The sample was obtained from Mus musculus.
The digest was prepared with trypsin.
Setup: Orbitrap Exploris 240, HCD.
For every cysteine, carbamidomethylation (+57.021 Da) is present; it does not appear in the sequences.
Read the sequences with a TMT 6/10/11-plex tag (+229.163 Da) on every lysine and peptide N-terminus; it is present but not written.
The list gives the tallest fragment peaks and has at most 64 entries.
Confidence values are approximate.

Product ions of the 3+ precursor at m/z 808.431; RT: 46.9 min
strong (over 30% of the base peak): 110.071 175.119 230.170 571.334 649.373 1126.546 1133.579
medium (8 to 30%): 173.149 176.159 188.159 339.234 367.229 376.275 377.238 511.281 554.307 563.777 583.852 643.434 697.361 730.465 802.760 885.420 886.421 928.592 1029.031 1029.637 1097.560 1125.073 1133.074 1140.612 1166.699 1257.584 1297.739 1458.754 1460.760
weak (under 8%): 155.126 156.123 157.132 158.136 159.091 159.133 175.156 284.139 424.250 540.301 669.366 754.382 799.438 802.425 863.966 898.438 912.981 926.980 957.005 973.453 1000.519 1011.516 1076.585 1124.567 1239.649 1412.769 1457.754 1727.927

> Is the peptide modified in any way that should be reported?
No modifications to list.

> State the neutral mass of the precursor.
In daltons, 2422.271, from (m/z − 1.00728) × 3.

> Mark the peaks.
y_1 at 175.12 | y_4 at 571.33 | y_5 at 928.59 | y_6 at 1029.64 | y_7 at 1166.70 | y_7++ at 583.85 | y_8 at 1297.74 | y_8++ at 649.37 | y_9 at 1412.77 | y_13++ at 863.97 | y_14++ at 957.01 | y_15++ at 1000.52 | y_16++ at 1029.03 | b_1 at 367.23 | b_2 at 424.25 | b_3 at 511.28 | b_4 at 697.36 | b_5 at 754.38 | b_7 at 898.44 | b_8 at 1011.52 | b_9 at 1126.55 | b_9++ at 563.78 | b_10 at 1257.58 | b_13++ at 926.98 | y_4-NH3 at 554.31 | a_1 at 339.23 | a_4 at 669.37 | parent-H2O+++ at 802.43 | parent-NH3+++ at 802.76 | int(PW) at 284.14 | H immonium at 110.07 | W immonium at 159.09 | tag ion at 230.17

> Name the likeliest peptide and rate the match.
HGSWGSGLDMHTKPWIR (high, 99%)

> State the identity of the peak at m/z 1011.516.
The peak at m/z 1011.516 is assigned to b_8, which represents the first 8 residues (HGSWGSGL), charge 1+.

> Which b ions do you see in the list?
b1, b2, b3, b4, b5, b7, b8, b9, b10 and b13.

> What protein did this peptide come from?
Betaine--homocysteine S-methyltransferase 1 (Bhmt, O35490), residues 328 to 344.